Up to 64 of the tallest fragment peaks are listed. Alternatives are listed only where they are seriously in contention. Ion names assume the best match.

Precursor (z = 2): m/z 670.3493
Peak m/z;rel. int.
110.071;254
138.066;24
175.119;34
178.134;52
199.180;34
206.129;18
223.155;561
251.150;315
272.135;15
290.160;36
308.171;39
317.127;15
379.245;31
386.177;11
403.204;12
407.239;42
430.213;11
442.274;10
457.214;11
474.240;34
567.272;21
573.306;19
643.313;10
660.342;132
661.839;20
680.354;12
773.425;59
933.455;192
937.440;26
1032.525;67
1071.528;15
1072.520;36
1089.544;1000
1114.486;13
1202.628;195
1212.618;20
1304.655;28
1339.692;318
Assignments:
ion	m/z
y1	175.119
y3	403.204
y4	474.240
y5	573.306
y6	660.342
y7	773.425
y8	933.455
y9	1032.525
y10	1089.544
y11	1202.628
b2	251.150
b3	308.171
b4	407.239
b5	567.272
b6	680.354
y2-NH3	272.135
y3-NH3	386.177
y4-NH3	457.214
y6-NH3	643.313
y10-H2O	1071.528
y10-NH3	1072.520
b3-H2O	290.160
a2	223.155
a4	379.245
parent-NH3++	661.839
parent	1339.692
int. GVC[Carbamidomethyl]	317.127
int. IGVC[Carbamidomethyl]	430.213
imm H	110.071
Top candidate: HIGVC[Carbamidomethyl]ISVANNR
Confidence: 0.50
Alternative assignments: HLGVC[Carbamidomethyl]ISVANNR, 0.50
Mass alone cannot separate the I and L versions.
Observed mass: 1338.684 Da

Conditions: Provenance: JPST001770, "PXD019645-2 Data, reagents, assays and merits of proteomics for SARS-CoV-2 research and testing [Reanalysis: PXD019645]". Digestion protease: trypsin. MS used: Orbitrap Fusion Lumos.